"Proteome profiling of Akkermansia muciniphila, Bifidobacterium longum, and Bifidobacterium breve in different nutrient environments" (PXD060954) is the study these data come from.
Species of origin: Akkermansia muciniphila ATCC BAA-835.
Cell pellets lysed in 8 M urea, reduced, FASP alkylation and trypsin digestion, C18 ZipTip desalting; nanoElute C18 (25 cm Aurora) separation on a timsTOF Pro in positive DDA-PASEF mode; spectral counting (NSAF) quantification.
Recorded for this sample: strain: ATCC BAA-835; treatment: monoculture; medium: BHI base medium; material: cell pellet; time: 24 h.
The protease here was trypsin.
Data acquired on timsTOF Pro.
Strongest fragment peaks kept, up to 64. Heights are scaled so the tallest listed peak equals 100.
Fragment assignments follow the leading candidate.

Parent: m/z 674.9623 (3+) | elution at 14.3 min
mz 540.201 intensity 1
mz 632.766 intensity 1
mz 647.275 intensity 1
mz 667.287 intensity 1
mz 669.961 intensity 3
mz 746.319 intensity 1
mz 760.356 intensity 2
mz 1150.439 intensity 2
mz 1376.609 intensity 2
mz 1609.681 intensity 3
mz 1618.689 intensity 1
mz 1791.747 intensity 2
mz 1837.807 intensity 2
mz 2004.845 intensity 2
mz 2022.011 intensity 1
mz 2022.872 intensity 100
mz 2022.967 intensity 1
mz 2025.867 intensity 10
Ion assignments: {"y6": 647.275, "y7": 760.356, "b12": 1150.439, "b14": 1376.609, "y16": 1609.681, "b18": 1791.747, "precursor": 2022.872}
Suggested sequence: ADNINQDAAGAAIIDQGDGR with a calcium ion in place of two protons (+37.947 Da) (unlocalised) [0.40]; or another sequence or form [0.60]